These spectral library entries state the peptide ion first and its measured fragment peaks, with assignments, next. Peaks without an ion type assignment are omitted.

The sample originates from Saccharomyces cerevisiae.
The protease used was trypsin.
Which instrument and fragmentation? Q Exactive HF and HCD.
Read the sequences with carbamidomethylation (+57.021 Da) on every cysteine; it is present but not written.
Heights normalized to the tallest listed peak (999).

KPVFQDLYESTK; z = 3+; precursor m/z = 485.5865
120.08 999 imm F
129.10 246 y(1)-H2O
136.08 210 imm Y
627.30 186 y(5)
147.11 164 y(1)
715.38 132 b(6)
335.19 116 y(3)
464.23 87 y(4)
130.09 79 y(1)-NH3
472.29 71 b(4)
325.22 65 b(3)
446.22 58 y(4)-H2O
248.16 48 y(2)
226.16 45 b(2)
307.21 39 b(3)-H2O
101.07 38 imm Q
698.35 28 b(6)-NH3
740.38 28 y(6)
828.47 27 b(7)
600.35 23 b(5)
855.41 22 y(7)
344.20 20 PVF internal
102.06 19 imm E
587.29 18 PVFQD internal
Match confidence: high, 90%

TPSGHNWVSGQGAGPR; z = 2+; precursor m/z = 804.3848
1128.55 999 y(11)
729.36 896 y(8)
1014.51 765 y(10)
828.43 719 y(9)
753.86 478 y(15)++
795.38 419 precursor-H2O++
1409.67 265 y(14)
633.31 258 y(12)++
642.33 240 y(7)
462.21 232 b(5)-H2O
594.26 205 b(6)
705.34 203 y(14)++
661.82 181 y(13)++
780.34 162 b(7)
171.11 152 a(2)
480.22 146 b(5)
457.25 133 y(5)
452.23 132 a(5)
1322.64 123 y(13)
1265.62 122 y(12)
879.41 121 b(8)
110.07 119 imm H
199.11 106 b(2)
1111.53 100 y(11)-NH3
329.19 95 y(3)
696.83 89 y(14)-NH3++
252.11 78 HN internal
745.35 78 y(15)-NH3++
696.33 76 y(14)-H2O++
175.12 74 y(1)
576.25 71 b(6)-H2O
195.09 66 GH internal
577.24 63 b(6)-NH3
255.15 61 y(2)-NH3
312.17 60 y(3)-NH3
585.31 59 y(6)
752.35 58 a(7)
763.32 58 b(7)-NH3
762.33 55 b(7)-H2O
379.17 55 PSGH internal
624.79 49 y(12)-NH3++
268.13 47 b(3)-H2O
1151.52 46 b(11)
186.09 40 GQ internal
309.13 40 GHN internal
744.86 39 y(15)-H2O++
708.32 39 b(15)-H2O++
343.16 39 b(4)
653.31 38 y(13)-NH3++
400.23 36 y(4)
272.17 35 y(2)
862.39 34 b(8)-NH3
679.29 33 PSGHNW internal
861.40 32 b(8)-H2O
396.16 31 SGHN internal
167.09 29 GH-CO internal
566.27 28 a(6)
325.15 27 b(4)-H2O
Match confidence: very high, 99%

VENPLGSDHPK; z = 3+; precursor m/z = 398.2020
640.30 999 y(6)
343.16 633 b(3)
110.07 604 imm H
201.12 594 a(2)
129.10 573 y(1)-H2O
229.12 555 b(2)
244.17 461 y(2)
147.11 406 y(1)
102.06 270 imm E
130.09 268 y(1)-NH3
753.38 221 y(7)
425.72 198 y(8)++
381.22 174 y(3)
622.30 142 y(6)-H2O
440.21 113 b(4)
226.15 113 y(2)-H2O
607.28 101 PLGSDH internal
850.44 100 y(8)
583.29 88 y(5)
423.19 77 b(4)-NH3
315.17 73 a(3)
325.19 69 NPL internal
Match confidence: very high, 99%

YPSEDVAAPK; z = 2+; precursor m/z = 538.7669
129.10 999 y(1)-H2O
136.08 713 imm Y
457.24 607 y(9)++
244.17 517 y(2)
816.41 402 y(8)
147.11 314 y(1)
130.09 209 y(1)-NH3
233.13 160 a(2)
429.16 133 PSED internal
226.15 117 y(2)-H2O
913.46 109 y(9)
729.38 109 y(7)
102.06 105 imm E
261.12 95 b(2)
315.20 89 y(3)
600.34 73 y(6)
799.39 71 y(8)-NH3
485.31 70 y(5)
386.24 68 y(4)
528.23 57 PSEDV internal
599.27 48 PSEDVA internal
240.13 44 AAP internal
314.14 42 PSE internal
286.14 37 DVA internal
296.13 37 PSE-H2O internal
798.40 34 y(8)-H2O
368.23 33 y(4)-H2O
332.11 32 SED internal
101.11 30 imm K
448.23 30 y(9)-H2O++
357.18 30 DVAA internal
Match confidence: very high, 99%